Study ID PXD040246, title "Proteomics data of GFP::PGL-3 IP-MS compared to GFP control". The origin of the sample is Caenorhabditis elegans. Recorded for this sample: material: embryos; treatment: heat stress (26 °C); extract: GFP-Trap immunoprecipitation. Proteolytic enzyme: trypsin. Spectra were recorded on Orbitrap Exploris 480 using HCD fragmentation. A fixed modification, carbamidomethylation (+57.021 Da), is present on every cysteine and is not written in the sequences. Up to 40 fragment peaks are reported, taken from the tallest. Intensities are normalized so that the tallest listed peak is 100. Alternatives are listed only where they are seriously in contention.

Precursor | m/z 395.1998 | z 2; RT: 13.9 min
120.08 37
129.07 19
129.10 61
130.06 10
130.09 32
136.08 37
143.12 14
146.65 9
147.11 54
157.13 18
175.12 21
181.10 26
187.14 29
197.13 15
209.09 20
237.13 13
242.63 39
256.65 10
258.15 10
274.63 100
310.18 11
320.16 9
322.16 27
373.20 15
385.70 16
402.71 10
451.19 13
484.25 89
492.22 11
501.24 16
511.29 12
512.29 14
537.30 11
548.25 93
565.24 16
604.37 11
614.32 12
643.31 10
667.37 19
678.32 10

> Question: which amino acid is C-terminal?
The residue is arginine (R).

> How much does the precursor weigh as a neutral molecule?
Using (m/z − 1.00728) × 2, the mass is 788.385 Da.

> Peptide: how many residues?
7 residues long.

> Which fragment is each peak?
175.12 [y1 +R], 322.16 [y2 +M(ox)], 451.19 [y3 +E], 548.25 [y4 +P], 274.63 [y4²⁺], 129.07 [b2 +AG], 258.15 [y2-CH4SO], 484.25 [y4-CH4SO], 242.63 [y4-CH4SO²⁺], 643.31 [y5-H2O]

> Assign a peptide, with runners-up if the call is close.
AGLPEM(ox)R
Assignment confidence: 95%

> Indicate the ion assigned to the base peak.
m/z 274.63 represents y4²⁺, namely the last 4 residues (PEMR), charge 2+.

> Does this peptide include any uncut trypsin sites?
None were missed.

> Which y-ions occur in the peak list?
y1, y2, y3 and y4.